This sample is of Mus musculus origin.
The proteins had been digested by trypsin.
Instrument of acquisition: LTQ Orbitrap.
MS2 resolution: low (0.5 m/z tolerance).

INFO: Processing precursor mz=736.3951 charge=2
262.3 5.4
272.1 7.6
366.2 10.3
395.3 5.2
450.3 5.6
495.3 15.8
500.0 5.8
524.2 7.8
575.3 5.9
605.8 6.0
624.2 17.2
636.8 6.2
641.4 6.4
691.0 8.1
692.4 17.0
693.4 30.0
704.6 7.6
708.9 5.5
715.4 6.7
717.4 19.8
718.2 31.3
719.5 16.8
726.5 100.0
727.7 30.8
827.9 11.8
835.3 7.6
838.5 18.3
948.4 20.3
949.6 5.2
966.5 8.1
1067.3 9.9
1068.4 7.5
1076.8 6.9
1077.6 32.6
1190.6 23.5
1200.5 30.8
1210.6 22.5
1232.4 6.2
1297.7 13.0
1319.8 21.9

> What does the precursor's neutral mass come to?
1470.776 Da, where the mass equals 2 times (m/z − 1.00728).

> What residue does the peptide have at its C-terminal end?
The residue is lysine (K).

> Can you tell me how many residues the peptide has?
It contains 12 residues.

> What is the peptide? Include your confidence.
1. VR[Label:13C(6)]PSEEMIELEK[Label:13C(6)] (99%)

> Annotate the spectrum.
262.3 (b2+), 395.3 (y3+), 524.2 (y4+), 575.3 (b5+), 605.8 (y10++), 704.6 (b6+), 835.3 (b7+), 948.4 (b8+), 1077.6 (b9+), 1190.6 (b10+), 1210.6 (y10+), 1319.8 (b11+)

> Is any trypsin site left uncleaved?
The peptide contains none.

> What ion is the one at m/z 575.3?
m/z 575.3 is assigned as b5+, that is, the first 5 residues (VRPSE), charge 1+.